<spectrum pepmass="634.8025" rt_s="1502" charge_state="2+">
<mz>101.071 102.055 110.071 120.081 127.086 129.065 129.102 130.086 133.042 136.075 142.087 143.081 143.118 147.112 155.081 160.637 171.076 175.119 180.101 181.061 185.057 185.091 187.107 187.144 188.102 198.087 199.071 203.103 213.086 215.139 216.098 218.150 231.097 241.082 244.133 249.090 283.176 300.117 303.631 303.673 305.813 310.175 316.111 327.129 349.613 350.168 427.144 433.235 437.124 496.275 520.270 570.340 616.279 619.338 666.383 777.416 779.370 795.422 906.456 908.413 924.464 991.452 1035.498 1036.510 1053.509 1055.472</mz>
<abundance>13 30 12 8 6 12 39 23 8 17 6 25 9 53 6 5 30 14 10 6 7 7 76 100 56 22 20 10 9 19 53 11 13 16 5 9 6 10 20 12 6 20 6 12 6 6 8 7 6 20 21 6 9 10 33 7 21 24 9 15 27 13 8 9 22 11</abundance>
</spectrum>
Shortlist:
1. NTEEEGLK(cm)YK (prob. 75%)
2. other (prob. 25%)
Neutral mass: 1267.590 Da
Annotation: 147.11 y1, 310.18 y2, 496.28 y3, 666.38 y5, 795.42 y6, 924.46 y7, 1053.51 y8, 216.10 b2, 129.10 y1-H2O, 130.09 y1-NH3, 777.42 y6-H2O, 906.46 y7-H2O, 1035.50 y8-H2O, 198.09 b2-H2O, 199.07 b2-NH3, 327.13 b3-H2O, 188.10 a2, 316.11 internal EEG, 102.06 immonium E, 136.08 immonium Y, 1036.51 y8-H2O 13C

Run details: Species in the dataset: Caenorhabditis elegans and Homo sapiens. For digestion, trypsin was used. Acquisition details: instrument Q Exactive HF, fragmentation HCD.